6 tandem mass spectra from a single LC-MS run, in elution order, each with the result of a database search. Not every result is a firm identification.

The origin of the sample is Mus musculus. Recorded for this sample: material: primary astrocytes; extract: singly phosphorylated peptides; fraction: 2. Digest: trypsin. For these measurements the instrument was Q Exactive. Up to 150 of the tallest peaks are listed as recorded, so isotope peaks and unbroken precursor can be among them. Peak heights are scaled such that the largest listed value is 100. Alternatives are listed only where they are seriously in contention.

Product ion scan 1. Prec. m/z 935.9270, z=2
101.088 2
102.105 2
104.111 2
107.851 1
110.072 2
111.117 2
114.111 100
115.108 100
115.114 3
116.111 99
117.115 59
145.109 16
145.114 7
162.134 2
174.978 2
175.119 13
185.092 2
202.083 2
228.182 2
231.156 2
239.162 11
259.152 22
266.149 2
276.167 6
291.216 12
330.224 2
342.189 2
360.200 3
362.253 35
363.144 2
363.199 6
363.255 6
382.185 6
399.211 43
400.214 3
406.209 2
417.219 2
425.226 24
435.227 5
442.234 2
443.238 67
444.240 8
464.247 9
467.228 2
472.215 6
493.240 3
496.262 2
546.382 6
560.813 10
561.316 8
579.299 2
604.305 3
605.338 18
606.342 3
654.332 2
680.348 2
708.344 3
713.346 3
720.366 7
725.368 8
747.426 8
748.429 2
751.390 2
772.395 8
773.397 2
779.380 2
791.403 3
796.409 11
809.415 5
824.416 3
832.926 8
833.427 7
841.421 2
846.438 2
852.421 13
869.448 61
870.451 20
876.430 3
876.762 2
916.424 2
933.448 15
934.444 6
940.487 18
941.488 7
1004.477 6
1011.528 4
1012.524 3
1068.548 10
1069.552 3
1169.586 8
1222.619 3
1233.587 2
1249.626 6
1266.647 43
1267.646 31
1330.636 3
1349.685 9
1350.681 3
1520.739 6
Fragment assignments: [(175.12, "y1"), (276.17, "y2"), (363.20, "y3"), (464.25, "y4"), (933.45, "y9"), (467.23, "y9++"), (1004.48, "y10"), (1233.59, "y13"), (1330.64, "y14"), (259.15, "b1"), (360.20, "b2"), (604.31, "y6-CH4SO"), (772.40, "y8-CH4SO"), (869.45, "y9-CH4SO"), (916.42, "y9-NH3"), (435.23, "y9-CH4SO++"), (940.49, "y10-CH4SO"), (1011.53, "y11-CH4SO"), (1068.55, "y12-CH4SO"), (1169.59, "y13-CH4SO"), (1266.65, "y14-CH4SO"), (342.19, "b2-H2O"), (443.24, "b3-H3PO4"), (231.16, "a1"), (266.15, "int APP"), (145.11, "whole tag"), (114.11, "reporter"), (115.11, "reporter"), (115.11, "reporter"), (116.11, "reporter"), (117.12, "reporter"), (444.24, "b3-H3PO4 iso1"), (773.40, "y8-CH4SO iso1"), (870.45, "y9-CH4SO iso1"), (934.44, "y9 iso1"), (941.49, "y10-CH4SO iso1"), (1012.52, "y11-CH4SO iso1"), (1069.55, "y12-CH4SO iso1"), (1267.65, "y14-CH4SO iso1")]
Top hit: [+144.1021]-NTT[+79.9663]PTGAAPPAGM[+15.9949]TSTR 0.98

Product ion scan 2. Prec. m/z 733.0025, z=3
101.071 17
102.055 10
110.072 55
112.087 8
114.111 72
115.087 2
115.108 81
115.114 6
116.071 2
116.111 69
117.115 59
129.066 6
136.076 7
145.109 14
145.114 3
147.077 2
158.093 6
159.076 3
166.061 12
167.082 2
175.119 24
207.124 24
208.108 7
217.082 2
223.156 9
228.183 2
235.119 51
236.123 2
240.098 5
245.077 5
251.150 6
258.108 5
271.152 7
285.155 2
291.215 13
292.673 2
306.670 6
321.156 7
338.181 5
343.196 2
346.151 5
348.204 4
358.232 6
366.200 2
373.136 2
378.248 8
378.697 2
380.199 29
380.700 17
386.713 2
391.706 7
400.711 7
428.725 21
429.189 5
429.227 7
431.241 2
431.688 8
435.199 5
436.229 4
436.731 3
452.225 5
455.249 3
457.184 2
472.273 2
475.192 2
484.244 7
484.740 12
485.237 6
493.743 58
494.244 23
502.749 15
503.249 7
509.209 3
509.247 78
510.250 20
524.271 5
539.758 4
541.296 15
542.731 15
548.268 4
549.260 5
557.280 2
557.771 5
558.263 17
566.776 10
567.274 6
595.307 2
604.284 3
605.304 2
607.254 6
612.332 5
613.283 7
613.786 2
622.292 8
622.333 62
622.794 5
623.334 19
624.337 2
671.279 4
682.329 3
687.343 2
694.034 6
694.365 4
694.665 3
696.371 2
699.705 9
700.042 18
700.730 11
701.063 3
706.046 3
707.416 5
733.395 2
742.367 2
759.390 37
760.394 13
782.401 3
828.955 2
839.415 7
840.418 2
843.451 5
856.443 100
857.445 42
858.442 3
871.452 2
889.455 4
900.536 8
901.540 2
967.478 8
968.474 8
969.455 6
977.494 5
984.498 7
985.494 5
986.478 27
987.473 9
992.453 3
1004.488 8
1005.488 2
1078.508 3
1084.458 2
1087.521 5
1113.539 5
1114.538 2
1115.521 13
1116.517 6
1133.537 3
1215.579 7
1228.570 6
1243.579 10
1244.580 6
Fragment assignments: [(175.12, "y1"), (338.18, "y2"), (452.23, "y3"), (509.25, "y4"), (622.33, "y5"), (759.39, "y6"), (380.20, "y6++"), (856.44, "y7"), (428.73, "y7++"), (984.50, "y8"), (1113.54, "y9"), (557.28, "y9++"), (1228.57, "y10"), (358.23, "b2"), (472.27, "b3"), (1084.46, "b9"), (542.73, "b9++"), (607.25, "b10++"), (671.28, "b11++"), (158.09, "y1-NH3"), (321.16, "y2-NH3"), (435.20, "y3-NH3"), (605.30, "y5-NH3"), (742.37, "y6-NH3"), (839.42, "y7-NH3"), (967.48, "y8-NH3"), (484.24, "y8-NH3++"), (548.27, "y9-H2O++"), (455.25, "b3-NH3"), (541.30, "b4-H3PO4"), (271.15, "b4-H3PO4++"), (612.33, "b5-H3PO4"), (306.67, "b5-H3PO4++"), (400.71, "b7-H3PO4++"), (871.45, "b8-H3PO4"), (436.23, "b8-H3PO4++"), (986.48, "b9-H3PO4"), (493.74, "b9-H3PO4++"), (1115.52, "b10-H3PO4"), (558.26, "b10-H3PO4++"), (1243.58, "b11-H3PO4"), (622.29, "b11-H3PO4++"), (159.08, "int SA"), (207.12, "int PH-CO"), (217.08, "int DE-CO"), (223.16, "int HI-CO"), (235.12, "int PH"), (240.10, "int EQ-H2O"), (245.08, "int DE"), (251.15, "int HI"), (258.11, "int EQ"), (285.16, "int IGN"), (348.20, "int PHI"), (373.14, "int DEQ"), (682.33, "int PHIGNY"), (101.07, "imm Q"), (102.06, "imm E"), (110.07, "imm H"), (112.09, "imm R-NH3"), (136.08, "imm Y"), (145.11, "whole tag"), (114.11, "reporter"), (115.11, "reporter"), (115.11, "reporter"), (116.11, "reporter"), (117.12, "reporter"), (236.12, "int PH iso1"), (380.70, "y6++ iso1"), (429.23, "y7++ iso1"), (436.73, "b8-H3PO4++ iso1"), (494.24, "b9-H3PO4++ iso1"), (510.25, "y4 iso1"), (622.79, "b11-H3PO4++ iso1"), (623.33, "y5 iso1"), (624.34, "y5 iso2"), (760.39, "y6 iso1"), (840.42, "y7-NH3 iso1"), (857.45, "y7 iso1"), (858.44, "y7 iso2"), (968.47, "y8-NH3 iso1"), (985.49, "y8 iso1"), (987.47, "b9-H3PO4 iso1"), (1114.54, "y9 iso1"), (1116.52, "b10-H3PO4 iso1"), (1244.58, "b11-H3PO4 iso1")]
Top hit: [+144.1021]-GRNS[+79.9663]ATSADEQPHIGNYR 0.99

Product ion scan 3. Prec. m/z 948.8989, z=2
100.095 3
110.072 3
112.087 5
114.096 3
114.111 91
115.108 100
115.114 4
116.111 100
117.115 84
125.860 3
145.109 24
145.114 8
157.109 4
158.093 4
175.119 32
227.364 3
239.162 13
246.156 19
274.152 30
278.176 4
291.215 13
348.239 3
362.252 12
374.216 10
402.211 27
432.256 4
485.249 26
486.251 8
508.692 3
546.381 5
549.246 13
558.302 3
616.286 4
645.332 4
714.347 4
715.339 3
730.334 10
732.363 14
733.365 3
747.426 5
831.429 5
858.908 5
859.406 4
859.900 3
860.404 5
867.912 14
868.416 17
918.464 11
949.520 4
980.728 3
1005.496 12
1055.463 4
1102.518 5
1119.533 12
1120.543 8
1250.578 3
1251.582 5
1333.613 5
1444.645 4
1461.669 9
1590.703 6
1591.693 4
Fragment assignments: [(175.12, "y1"), (432.26, "y4"), (274.15, "b1"), (402.21, "b2"), (549.25, "b3"), (157.11, "y1-H2O"), (158.09, "y1-NH3"), (558.30, "y6-H3PO4"), (645.33, "y7-H3PO4"), (732.36, "y8-H3PO4"), (831.43, "y9-H3PO4"), (918.46, "y10-H3PO4"), (1005.50, "y11-H3PO4"), (1119.53, "y12-H3PO4"), (1250.58, "y13-H3PO4"), (485.25, "b3-CH4SO"), (616.29, "b4-CH4SO"), (730.33, "b5-CH4SO"), (246.16, "a1"), (374.22, "a2"), (112.09, "imm R-NH3"), (145.11, "whole tag"), (114.11, "reporter"), (115.11, "reporter"), (115.11, "reporter"), (116.11, "reporter"), (117.12, "reporter"), (486.25, "b3-CH4SO iso1"), (733.37, "y8-H3PO4 iso1"), (1120.54, "y12-H3PO4 iso1")]
Top hit: [+144.1021]-EQM[+15.9949]MNSSVSSGS[+79.9663]GSLR 0.80; alternatively [+144.1021]-EQM[+15.9949]MNSSVSS[+79.9663]GSGSLR 0.10
The peaks do not settle the modification site.

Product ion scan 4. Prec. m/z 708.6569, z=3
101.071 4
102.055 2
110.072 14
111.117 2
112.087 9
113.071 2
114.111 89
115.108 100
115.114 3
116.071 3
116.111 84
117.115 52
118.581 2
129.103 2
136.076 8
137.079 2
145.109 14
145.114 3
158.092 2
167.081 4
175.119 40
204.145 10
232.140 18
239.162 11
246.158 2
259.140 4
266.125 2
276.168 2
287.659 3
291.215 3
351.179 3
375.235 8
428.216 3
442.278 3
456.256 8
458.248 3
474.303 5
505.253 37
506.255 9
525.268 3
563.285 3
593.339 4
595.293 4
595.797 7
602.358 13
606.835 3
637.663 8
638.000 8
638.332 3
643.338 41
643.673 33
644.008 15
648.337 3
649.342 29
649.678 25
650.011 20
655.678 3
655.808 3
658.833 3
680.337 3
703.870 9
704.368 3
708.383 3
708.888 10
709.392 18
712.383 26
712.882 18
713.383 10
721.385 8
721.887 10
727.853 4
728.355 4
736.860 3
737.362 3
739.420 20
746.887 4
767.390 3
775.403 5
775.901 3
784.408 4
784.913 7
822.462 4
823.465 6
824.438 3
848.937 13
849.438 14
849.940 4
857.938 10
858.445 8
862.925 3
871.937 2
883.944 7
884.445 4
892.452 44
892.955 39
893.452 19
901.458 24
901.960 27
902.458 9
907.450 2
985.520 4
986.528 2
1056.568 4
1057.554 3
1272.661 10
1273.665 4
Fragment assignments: [(175.12, "y1"), (276.17, "y2"), (375.24, "y3"), (474.30, "y4"), (602.36, "y5"), (739.42, "y6"), (232.14, "b1"), (158.09, "y1-NH3"), (259.14, "y2-NH3"), (822.46, "y7-H3PO4"), (985.52, "y8-H3PO4"), (1056.57, "y9-H3PO4"), (606.84, "y10-H3PO4++"), (712.38, "y12-H3PO4++"), (505.25, "b4-H3PO4"), (204.15, "a1"), (101.07, "imm Q"), (110.07, "imm H"), (112.09, "imm R-NH3"), (136.08, "imm Y"), (145.11, "whole tag"), (114.11, "reporter"), (115.11, "reporter"), (115.11, "reporter"), (116.11, "reporter"), (117.12, "reporter"), (137.08, "imm Y iso1"), (506.26, "b4-H3PO4 iso1"), (712.88, "y12-H3PO4++ iso1"), (713.38, "y12-H3PO4++ iso2"), (986.53, "y8-H3PO4 iso1")]
Top hit: [+144.1021]-SFGS[+79.9663]PNRAYT[+79.9663]HQVVTR 0.80; alternatively [+144.1021]-S[+79.9663]FGSPNRAYT[+79.9663]HQVVTR 0.20
The peaks do not settle the modification site.

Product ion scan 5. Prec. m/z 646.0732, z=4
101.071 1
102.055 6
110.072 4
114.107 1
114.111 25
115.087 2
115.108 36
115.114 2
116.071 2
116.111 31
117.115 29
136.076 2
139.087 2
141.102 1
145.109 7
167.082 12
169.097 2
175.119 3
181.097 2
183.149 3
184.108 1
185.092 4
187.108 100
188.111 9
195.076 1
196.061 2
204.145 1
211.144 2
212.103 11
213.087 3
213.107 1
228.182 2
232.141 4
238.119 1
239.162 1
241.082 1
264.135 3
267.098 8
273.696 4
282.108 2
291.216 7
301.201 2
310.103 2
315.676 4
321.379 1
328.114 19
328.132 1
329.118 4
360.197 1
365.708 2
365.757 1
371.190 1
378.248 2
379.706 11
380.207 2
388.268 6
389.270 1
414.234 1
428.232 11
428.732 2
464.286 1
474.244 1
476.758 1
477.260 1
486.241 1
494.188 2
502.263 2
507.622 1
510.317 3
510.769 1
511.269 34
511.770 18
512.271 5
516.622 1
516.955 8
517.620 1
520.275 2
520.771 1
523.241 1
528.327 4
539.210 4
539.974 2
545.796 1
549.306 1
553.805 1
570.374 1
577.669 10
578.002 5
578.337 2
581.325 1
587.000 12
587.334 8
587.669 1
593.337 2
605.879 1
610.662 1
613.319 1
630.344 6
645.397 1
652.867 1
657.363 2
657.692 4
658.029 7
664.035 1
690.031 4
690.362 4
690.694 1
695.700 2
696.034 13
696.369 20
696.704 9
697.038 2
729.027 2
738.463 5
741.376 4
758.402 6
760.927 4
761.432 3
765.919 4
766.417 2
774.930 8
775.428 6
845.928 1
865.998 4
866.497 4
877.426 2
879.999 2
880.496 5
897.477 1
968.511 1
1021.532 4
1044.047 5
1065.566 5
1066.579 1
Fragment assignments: [(187.11, "y2"), (232.14, "b1"), (360.20, "b2"), (474.24, "b3"), (630.34, "b4"), (315.68, "b4++"), (758.40, "b5"), (379.71, "b5++"), (428.23, "b6++"), (476.76, "b7++"), (169.10, "y2-H2O"), (613.32, "b4-NH3"), (371.19, "b5-NH3++"), (1021.53, "b8-H3PO4"), (511.27, "b8-H3PO4++"), (774.93, "b12-H3PO4++"), (880.00, "b14-H3PO4++"), (968.51, "b15-H2O++"), (204.15, "a1"), (183.15, "int PL-CO"), (184.11, "int PN-CO"), (185.09, "int PD-CO"), (211.14, "int PL"), (212.10, "int PN"), (213.09, "int PD"), (328.11, "int PDD"), (528.33, "int PASK[+144.1021]"), (539.21, "int PDDPN"), (570.37, "int SK[+144.1021]PL"), (738.46, "int PASK[+144.1021]PL"), (101.07, "imm Q"), (145.11, "whole tag"), (114.11, "reporter"), (114.11, "reporter"), (115.11, "reporter"), (115.11, "reporter"), (116.11, "reporter"), (117.12, "reporter"), (188.11, "y2 iso1"), (213.11, "int PN iso1"), (329.12, "int PDD iso1"), (380.21, "b5++ iso1"), (428.73, "b6++ iso1"), (477.26, "b7++ iso1"), (511.77, "b8-H3PO4++ iso1"), (512.27, "b8-H3PO4++ iso2"), (775.43, "b12-H3PO4++ iso1")]
Top hit: [+144.1021]-SQNRQPPS[+79.9663]PASK[+144.1021]PLPDDPNPA 0.95; alternatively [+144.1021]-SQNRQPPSPAS[+79.9663]K[+144.1021]PLPDDPNPA 0.05
The peaks do not settle the modification site.

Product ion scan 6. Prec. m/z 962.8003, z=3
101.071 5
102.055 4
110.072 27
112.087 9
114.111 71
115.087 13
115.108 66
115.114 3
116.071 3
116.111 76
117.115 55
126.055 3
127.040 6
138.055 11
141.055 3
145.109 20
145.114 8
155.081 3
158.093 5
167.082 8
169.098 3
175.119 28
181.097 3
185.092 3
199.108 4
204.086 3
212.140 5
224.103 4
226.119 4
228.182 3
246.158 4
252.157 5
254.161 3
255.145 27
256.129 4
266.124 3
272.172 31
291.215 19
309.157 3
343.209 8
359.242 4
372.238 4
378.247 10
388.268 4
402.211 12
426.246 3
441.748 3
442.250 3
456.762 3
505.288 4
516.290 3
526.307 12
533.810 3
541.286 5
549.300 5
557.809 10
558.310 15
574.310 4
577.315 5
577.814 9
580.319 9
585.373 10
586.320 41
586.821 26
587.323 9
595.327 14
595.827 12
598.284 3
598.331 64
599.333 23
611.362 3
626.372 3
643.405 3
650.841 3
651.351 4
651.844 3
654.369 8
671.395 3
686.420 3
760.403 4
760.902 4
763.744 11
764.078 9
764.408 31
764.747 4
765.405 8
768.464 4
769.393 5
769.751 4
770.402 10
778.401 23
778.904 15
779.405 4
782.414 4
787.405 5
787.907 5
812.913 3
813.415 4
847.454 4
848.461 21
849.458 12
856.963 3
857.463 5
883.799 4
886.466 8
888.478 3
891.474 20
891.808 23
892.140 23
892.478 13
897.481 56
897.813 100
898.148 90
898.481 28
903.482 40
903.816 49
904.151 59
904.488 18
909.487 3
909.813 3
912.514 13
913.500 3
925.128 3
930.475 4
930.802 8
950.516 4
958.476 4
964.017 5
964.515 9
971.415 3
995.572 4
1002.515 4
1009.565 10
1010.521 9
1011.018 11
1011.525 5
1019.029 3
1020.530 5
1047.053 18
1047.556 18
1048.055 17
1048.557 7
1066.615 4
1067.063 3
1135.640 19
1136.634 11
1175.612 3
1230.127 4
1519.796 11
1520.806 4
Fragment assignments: [(175.12, "y1"), (272.17, "y2"), (343.21, "y3"), (598.33, "y6"), (402.21, "b3"), (558.31, "b4"), (671.40, "b5"), (441.75, "b7++"), (995.57, "b8"), (1066.62, "b9"), (533.81, "b9++"), (158.09, "y1-NH3"), (254.16, "y2-H2O"), (255.15, "y2-NH3"), (426.25, "y4-H2O"), (580.32, "y6-H2O"), (764.41, "y8-H3PO4"), (557.81, "y11-H3PO4++"), (598.28, "y11-NH3++"), (586.32, "y12-H3PO4++"), (650.84, "y13-H3PO4++"), (778.40, "y16-H3PO4++"), (541.29, "b4-NH3"), (654.37, "b5-NH3"), (1135.64, "b10-H3PO4"), (1519.80, "b14-H3PO4"), (760.40, "b14-H3PO4++"), (643.41, "a5"), (256.13, "int PSA"), (102.06, "imm E"), (112.09, "imm R-NH3"), (145.11, "whole tag"), (114.11, "reporter"), (115.11, "reporter"), (115.11, "reporter"), (116.11, "reporter"), (117.12, "reporter"), (442.25, "b7++ iso1"), (586.82, "y12-H3PO4++ iso1"), (587.32, "y12-H3PO4++ iso2"), (599.33, "y6 iso1"), (760.90, "b14-H3PO4++ iso1"), (765.41, "y8-H3PO4 iso1"), (778.90, "y16-H3PO4++ iso1"), (779.41, "y16-H3PO4++ iso2"), (1136.63, "b10-H3PO4 iso1"), (1520.81, "b14-H3PO4 iso1")]
Top hit: [+144.1021]-AADRLPNLAS[+79.9663]PSAEGPPRPS[+79.9663]PGTAPR 0.95